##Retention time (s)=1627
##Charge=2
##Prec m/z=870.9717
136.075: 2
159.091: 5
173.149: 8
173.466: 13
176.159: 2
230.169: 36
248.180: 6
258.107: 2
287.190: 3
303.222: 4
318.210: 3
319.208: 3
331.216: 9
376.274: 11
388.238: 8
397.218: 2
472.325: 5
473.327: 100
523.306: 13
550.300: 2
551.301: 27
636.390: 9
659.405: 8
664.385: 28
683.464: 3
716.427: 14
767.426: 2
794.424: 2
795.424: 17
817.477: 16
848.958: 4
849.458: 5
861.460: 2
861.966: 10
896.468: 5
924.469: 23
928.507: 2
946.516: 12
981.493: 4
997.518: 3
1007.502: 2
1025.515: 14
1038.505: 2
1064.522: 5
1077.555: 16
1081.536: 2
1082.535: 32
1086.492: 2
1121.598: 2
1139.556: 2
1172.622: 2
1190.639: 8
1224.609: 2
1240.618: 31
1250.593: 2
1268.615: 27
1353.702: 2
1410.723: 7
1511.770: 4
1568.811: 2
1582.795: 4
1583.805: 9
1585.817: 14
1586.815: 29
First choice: (tmt)-TGYIMETGWPK(tmt)
Probability: 99%
Precursor error: -1.9 ppm; Protein: Probable beta-glucosidase btgE (CTHT_0059730, G0SEU4); Residues: 482-492; Observed mass: 1739.929 Da
Fragment annotation: y1 (376.274), y2 (473.327), y3 (659.405), y4 (716.427), y5 (817.477), y6 (946.516), y7 (1077.555), y8 (1190.639), y9 (1353.702), y10 (1410.723), b1 (331.216), b2 (388.238), b3 (551.301), b4 (664.385), b5 (795.424), b6 (924.469), b7 (1025.515), b8 (1082.535), b9 (1268.615), y6-18 (928.507), y8-18 (1172.622), b7-18 (1007.502), b8-18 (1064.522), b9-18 (1250.593), a1 (303.222), a3 (523.306), a4 (636.390), a5 (767.426), a6 (896.468), a7 (997.518), a9 (1240.618), prec-18^2 (861.966), immonium Y (136.075), immonium W (159.091), cleaved tag (230.169)

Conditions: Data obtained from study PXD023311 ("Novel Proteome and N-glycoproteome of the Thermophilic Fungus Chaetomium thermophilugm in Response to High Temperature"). Organism(s): Thermochaetoides thermophila. Recorded for this sample: strain: CGMCC 3.17990; material: mycelium; medium: CCM medium; time: 3 days growth; temperature: 30, 50 and 55 °C mixed in one TMT set; fraction: 14. The digestion used trypsin. Fragmentation was carried out by HCD, with Q Exactive Plus as the instrument.